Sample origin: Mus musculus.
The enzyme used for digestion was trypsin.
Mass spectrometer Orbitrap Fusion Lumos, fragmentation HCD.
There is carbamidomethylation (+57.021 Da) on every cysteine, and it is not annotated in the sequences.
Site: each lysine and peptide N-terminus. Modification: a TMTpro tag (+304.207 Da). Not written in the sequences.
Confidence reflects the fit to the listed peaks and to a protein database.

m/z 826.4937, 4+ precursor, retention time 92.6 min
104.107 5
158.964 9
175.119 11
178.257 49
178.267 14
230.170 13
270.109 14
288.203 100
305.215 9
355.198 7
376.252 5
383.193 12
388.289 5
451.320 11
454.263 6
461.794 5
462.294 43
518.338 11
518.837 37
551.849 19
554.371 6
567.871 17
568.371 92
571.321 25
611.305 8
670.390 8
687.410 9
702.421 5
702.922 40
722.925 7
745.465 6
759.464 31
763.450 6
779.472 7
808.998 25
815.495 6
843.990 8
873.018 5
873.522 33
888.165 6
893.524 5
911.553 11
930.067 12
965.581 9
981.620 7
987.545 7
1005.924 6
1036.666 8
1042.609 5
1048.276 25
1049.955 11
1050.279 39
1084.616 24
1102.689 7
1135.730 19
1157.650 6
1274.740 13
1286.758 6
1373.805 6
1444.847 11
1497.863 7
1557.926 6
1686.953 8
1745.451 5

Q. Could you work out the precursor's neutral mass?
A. Using (m/z − 1.00728) × 4, the mass is 3301.946 Da.

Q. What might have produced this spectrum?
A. AKDIVPGDIVEIAVGDKVPADIR, 99%

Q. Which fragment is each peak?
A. 175.12 is y1, 270.11 is int PGD, 288.20 is y2, 305.22 is tag ion, 376.25 is b1, 383.19 is int PGDI, 462.29 is b3(2+), 518.84 is b4(2+), 551.85 is y7(2+), 568.37 is b5(2+), 571.32 is y5, 611.31 is int PGDIVE, 670.39 is y6, 687.41 is y10(2+), 702.92 is b8(2+), 722.93 is y11(2+), 759.46 is b9(2+), 779.47 is y12(2+), 809.00 is b10(2+), 843.99 is y13(2+), 873.52 is b11(2+), 893.52 is y14(2+), 911.55 is b18(3+), 930.07 is b12(2+), 965.58 is b13(2+), 1005.92 is b21(3+), 1036.67 is b4, 1084.62 is y18(2+), 1102.69 is y7, 1135.73 is b5, 1274.74 is y9, 1373.81 is y10, 1444.85 is y11, 1557.93 is y12